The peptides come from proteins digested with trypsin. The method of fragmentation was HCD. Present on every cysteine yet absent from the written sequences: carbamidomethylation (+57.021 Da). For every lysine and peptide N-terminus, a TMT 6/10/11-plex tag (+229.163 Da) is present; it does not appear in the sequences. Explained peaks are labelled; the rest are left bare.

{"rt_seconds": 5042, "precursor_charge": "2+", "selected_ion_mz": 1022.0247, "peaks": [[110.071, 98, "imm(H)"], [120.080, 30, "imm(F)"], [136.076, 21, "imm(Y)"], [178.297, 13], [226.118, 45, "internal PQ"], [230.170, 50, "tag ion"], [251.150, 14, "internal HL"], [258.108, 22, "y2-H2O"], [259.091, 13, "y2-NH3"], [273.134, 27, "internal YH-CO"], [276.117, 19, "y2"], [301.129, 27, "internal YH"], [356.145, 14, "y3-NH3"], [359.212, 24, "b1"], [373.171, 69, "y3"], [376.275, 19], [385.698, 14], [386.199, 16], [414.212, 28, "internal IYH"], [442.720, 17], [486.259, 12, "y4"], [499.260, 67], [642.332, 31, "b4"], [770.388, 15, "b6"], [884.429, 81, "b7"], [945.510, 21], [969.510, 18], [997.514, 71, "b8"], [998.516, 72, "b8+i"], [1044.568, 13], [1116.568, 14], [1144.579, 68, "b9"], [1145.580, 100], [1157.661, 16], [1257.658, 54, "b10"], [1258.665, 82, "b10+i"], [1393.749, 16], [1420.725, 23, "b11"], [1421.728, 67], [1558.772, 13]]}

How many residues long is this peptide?
A total of 16 residues.

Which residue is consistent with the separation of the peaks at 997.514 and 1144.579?
The difference is 147.065, which corresponds to phenylalanine (F), residue mass 147.068.

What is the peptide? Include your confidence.
EGPEGANLFIYHLPQE
Confidence in the match: 0.99
Competing matches: none in contention

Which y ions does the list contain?
y2, y3 and y4.

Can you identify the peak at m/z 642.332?
m/z 642.332 corresponds to b4, i.e. the first 4 residues (EGPE), charge 1+.